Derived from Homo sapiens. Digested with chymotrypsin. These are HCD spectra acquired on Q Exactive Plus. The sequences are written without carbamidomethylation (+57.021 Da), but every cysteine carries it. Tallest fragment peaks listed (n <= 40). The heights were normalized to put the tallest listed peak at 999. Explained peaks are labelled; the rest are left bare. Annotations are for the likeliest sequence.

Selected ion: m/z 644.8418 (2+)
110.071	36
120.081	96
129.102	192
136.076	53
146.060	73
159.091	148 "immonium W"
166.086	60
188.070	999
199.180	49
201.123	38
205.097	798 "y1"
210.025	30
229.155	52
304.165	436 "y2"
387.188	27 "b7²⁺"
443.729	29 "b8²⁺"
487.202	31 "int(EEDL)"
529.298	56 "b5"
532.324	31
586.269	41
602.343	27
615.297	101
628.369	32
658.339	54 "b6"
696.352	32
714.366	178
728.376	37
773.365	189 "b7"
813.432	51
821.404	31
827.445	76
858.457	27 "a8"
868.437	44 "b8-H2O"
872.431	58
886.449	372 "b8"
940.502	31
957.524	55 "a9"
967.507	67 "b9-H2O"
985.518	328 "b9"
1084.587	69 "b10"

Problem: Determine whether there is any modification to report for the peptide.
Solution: No modification to report.

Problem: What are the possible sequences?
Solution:
#1 SAIKEEDLVVW - near certain, 99%

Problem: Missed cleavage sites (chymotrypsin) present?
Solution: 1 left uncut: after L8.